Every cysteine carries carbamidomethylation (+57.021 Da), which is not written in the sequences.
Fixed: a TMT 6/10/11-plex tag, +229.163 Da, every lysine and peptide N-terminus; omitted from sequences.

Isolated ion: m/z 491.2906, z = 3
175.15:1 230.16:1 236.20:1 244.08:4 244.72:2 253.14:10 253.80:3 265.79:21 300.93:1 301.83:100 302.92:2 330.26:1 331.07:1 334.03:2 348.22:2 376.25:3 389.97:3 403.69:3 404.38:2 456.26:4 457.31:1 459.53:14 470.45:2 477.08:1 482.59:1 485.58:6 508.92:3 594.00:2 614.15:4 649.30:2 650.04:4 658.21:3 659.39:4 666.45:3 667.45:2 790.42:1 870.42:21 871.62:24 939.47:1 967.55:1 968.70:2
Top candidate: TRN(deam)GFPLPLAR, near certain
Modified residues: deamidation on N3 | Molecular formula: C64[13C]4H111N18[15N]O17 | Calculated monoisotopic mass: 1470.8510 Da | Error: -0.7 ppm | Matched intensity: 62% | Bond coverage: 6 of 10 | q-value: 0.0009 | Protein's organism: Homo sapiens | Observed mass: 1470.850 Da | Order taken from the database: T1-R2, P6-L7, P8-L9, A10-R11
Annotated peaks: y4 (456.26), y6 (666.45), y8 (870.42), b2^2 (244.08), b3^2 (301.83), b4 (659.39), b5^2 (403.69), b7^2 (508.92), b9^2 (614.15), a2 (459.53), prec-H2O^3 (485.58), y4 iso1 (457.31)

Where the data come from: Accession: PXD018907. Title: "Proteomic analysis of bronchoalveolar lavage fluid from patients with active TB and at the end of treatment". Material from Homo sapiens was analysed. Exploratory study of the host proteome in bronchoalveolar lavage fluid supernatant from tuberculosis patients, comparing active pretreatment TB cases with clinically cured patients at the end of standard 6-month therapy (one of whom later relapsed). All ten patient samples were multiplexed in a single TMT 10-plex set and fractionated into 10 fractions before LC-MS. Sample details: material: bronchoalveolar lavage fluid supernatant; mixed groups: active TB pretreatment and end of treatment in one TMT set; extract: albumin and IgG depleted, C18 StageTip fractionated peptides; fraction: fraction 7. The protein sample was treated with trypsin for digestion. Spectra were acquired by CID fragmentation; the instrument was Orbitrap Fusion Lumos. Fragment tolerance: 0.5 m/z.